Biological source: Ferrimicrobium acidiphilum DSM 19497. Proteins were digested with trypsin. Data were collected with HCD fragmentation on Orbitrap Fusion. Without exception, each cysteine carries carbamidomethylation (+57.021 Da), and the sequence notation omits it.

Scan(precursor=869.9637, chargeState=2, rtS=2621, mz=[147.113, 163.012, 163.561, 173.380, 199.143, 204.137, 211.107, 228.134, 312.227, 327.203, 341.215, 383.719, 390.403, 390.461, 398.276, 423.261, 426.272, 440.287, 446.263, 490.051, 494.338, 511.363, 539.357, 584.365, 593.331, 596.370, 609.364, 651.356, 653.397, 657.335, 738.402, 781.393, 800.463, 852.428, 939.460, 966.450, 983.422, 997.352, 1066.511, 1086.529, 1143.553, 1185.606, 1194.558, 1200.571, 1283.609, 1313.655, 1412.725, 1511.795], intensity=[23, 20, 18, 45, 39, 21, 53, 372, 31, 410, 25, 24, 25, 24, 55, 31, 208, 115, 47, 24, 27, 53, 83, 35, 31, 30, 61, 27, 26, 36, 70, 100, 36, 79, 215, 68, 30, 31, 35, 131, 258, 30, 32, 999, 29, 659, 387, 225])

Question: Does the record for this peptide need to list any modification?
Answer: No, none.

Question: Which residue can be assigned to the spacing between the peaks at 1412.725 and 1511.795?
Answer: The gap amounts to 99.070; the matching residue is valine (V) at residue mass 99.068.

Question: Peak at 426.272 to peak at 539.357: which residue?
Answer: Gap: 113.085 | Match: leucine or isoleucine (L/I) | Residue mass: 113.084

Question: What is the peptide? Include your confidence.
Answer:
- VQVVLGGFSAGMFDAIK: 99%

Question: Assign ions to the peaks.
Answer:
y1	147.11
int(VV)	199.14
b2-NH3	211.11
b2	228.13
int(VVL)	312.23
b3	327.20
a4	398.28
b4	426.27
int(QVVL)	440.29
y4	446.26
a5	511.36
b5	539.36
y5	593.33
b7	653.40
y13²⁺	657.34
y7	781.39
b8	800.46
y8	852.43
y9	939.46
y10	1086.53
y11	1143.55
y12	1200.57
y13	1313.66
y14	1412.73
y15	1511.80

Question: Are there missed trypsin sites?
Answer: Count: 0.

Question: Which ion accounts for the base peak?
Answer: The signal at m/z 1200.571 is annotated y12: the last 12 residues (GGFSAGMFDAIK), charge 1+.